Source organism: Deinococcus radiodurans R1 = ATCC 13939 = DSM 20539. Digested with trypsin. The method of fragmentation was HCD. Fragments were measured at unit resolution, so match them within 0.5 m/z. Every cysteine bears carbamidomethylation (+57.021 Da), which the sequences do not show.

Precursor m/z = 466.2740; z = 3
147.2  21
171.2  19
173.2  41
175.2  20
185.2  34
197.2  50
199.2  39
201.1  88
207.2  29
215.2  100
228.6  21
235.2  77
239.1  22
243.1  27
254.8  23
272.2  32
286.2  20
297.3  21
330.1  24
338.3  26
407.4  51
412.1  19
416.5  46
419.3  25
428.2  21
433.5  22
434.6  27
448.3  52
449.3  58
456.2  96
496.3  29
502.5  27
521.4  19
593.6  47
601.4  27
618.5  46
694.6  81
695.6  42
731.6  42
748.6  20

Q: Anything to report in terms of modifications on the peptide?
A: No reportable modification.

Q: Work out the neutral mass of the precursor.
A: First m/z − 1.00728, then × 3: 1395.800 Da.

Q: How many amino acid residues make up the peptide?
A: The peptide is 12 residues long.

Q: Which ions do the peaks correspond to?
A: 175.2 (y1); 215.2 (a2); 228.6 (y4 2+); 243.1 (b2); 297.3 (y5 2+); 338.3 (b3-H2O); 416.5 (y7 2+); 456.2 (y4); 521.4 (y9 2+); 593.6 (y5); 694.6 (y6); 695.6 (y6 isotope)

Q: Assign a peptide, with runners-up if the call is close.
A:
1. ELLLPHTHPALR - high, 99%

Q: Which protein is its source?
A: UvrABC system protein C (uvrC, Q9RUN0), residues 514 to 525.

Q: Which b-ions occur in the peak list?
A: b2.

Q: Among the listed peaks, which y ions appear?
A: y1, y4, y5, y6, y7 and y9.

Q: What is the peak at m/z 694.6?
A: The signal at m/z 694.6 corresponds to y6, namely the last 6 residues (THPALR), charge 1+.